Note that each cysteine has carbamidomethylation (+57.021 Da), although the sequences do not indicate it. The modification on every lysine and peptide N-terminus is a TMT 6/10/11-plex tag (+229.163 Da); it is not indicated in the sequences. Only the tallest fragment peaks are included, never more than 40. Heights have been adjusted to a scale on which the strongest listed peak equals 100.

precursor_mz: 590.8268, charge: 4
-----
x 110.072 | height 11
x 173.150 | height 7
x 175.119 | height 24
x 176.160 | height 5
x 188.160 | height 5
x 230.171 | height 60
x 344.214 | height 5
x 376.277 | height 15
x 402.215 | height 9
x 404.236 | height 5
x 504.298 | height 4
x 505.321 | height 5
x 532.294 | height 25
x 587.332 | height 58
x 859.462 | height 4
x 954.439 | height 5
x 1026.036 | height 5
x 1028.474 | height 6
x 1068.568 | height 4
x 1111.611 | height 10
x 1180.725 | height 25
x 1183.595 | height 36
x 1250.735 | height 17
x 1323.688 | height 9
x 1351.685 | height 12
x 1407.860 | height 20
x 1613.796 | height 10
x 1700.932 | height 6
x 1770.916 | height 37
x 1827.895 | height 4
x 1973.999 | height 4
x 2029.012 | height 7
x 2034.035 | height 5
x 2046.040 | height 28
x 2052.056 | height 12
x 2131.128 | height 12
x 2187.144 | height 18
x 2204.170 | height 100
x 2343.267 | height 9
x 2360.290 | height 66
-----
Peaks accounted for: 230.171 (cleaved tag), 344.214 (b1+), 376.277 (y1+), 505.321 (y2+), 1407.860 (b6+), 2360.290 (prec+)
Peptide candidates:
  NSKFKDCCQEK | 90%
Chemical formula: C90[13C]16H174N22[15N]4O29S2; Theoretical neutral mass: 2359.2800 Da; Error: -0.8 ppm; Intensity explained: 24%; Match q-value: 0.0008; Taxon: Bos taurus; Measured neutral mass: 2359.278 Da; Residues the ladder does not order: S2-D6, C7-Q9

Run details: The sample was taken from Homo sapiens. The sample: strain: iPSC line with NKX2-1 GFP and SFTPC tdTomato reporters; material: iPSC-derived alveolar epithelial type 2 cells; genotype: doxycycline-inducible KRAS G12D in AAVS1; extract: whole proteome; tmt mix: doxycycline vs vehicle. Digested with trypsin. Recorded on Q Exactive HF-X. The software merged each recognised isotope cluster into one peak at charge 1.